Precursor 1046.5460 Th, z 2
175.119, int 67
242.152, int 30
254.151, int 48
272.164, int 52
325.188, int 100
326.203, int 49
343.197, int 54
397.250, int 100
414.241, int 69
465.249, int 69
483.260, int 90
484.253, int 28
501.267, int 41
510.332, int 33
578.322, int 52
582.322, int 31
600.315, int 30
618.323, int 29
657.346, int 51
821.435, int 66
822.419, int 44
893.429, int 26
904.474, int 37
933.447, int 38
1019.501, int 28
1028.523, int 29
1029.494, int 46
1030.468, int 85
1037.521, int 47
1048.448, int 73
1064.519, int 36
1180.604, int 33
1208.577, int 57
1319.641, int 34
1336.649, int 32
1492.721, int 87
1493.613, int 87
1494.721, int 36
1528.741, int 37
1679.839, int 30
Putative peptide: (cam)-LTAASVGVQGSGWGWLGFNK [75%]
Marked peaks: b3-H2O = 325.188, b5-H2O = 483.260, y14 = 1492.721, b4 = 414.241, y4 = 465.249, y7 = 821.435, y11 = 1208.577, b3 = 343.197, b2 = 272.164, y5 = 578.322, b7 = 657.346, b2-H2O = 254.151, precursor-H2O²⁺ = 1037.521, b5 = 501.267, y9 = 1064.519, y12-NH3 = 1319.641, y12 = 1336.649, b6-H2O = 582.322, b11 = 1028.523

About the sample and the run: The origin of the sample is Homo sapiens. The proteins had been digested by trypsin. Note that the data were acquired on Q Exactive HF with HCD fragmentation.